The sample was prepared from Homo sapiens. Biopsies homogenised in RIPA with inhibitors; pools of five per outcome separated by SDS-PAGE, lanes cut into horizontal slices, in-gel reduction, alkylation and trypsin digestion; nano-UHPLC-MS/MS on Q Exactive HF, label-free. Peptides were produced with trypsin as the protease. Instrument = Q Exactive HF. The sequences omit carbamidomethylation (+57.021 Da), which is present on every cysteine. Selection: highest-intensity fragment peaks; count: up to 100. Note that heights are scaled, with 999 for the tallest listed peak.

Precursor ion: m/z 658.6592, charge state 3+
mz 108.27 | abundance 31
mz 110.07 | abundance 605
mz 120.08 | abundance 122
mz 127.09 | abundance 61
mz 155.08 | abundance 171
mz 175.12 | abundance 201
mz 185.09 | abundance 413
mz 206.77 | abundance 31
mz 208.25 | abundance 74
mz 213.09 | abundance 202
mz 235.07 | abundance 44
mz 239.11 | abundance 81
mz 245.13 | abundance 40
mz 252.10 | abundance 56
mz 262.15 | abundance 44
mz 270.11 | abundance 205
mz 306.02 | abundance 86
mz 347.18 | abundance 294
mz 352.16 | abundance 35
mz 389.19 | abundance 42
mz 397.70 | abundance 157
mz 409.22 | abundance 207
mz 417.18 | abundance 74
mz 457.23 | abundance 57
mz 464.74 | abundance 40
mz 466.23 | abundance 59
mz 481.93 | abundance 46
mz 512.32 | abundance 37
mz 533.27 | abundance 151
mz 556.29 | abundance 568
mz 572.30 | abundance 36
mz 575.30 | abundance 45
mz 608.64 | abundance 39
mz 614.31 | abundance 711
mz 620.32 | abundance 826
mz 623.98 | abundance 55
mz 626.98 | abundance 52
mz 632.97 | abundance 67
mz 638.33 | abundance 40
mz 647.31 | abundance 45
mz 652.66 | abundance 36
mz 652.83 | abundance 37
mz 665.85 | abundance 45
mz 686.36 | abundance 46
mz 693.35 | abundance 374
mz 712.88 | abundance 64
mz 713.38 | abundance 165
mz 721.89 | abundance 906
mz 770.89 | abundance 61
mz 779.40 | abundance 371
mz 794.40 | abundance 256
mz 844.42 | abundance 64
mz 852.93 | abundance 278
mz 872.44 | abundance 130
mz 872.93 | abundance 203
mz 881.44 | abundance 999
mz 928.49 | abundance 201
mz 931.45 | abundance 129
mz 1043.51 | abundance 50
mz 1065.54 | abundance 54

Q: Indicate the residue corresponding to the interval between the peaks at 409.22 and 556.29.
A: The gap is 147.07, which matches phenylalanine (F), residue mass 147.07.

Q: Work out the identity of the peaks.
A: 175.12 y1 | 262.15 y2 | 409.22 y3 | 556.29 y4 | 693.35 y5 | 347.18 y5²⁺ | 794.40 y6 | 397.70 y6²⁺ | 931.45 y7 | 466.23 y7²⁺ | 721.89 y11²⁺ | 779.40 y12²⁺ | 852.93 y13²⁺ | 881.44 y14²⁺ | 620.32 y15³⁺ | 213.09 b2 | 270.11 b3 | 417.18 b4 | 1043.51 b9 | 245.13 y2-NH3 | 389.19 y6-NH3²⁺ | 457.23 y7-H2O²⁺ | 712.88 y11-H2O²⁺ | 713.38 y11-NH3²⁺ | 770.89 y12-NH3²⁺ | 844.42 y13-NH3²⁺ | 872.44 y14-H2O²⁺ | 872.93 y14-NH3²⁺ | 252.10 b3-H2O | 185.09 a2 | 652.66 precursor-H2O³⁺ | 127.09 PG-CO internal | 155.08 PG internal | 239.11 HT internal | 512.32 LRLE internal | 110.07 Imm-H | 120.08 Imm-F

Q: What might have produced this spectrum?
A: DPGFDLRLEHTHFFSR (prob. 0.99)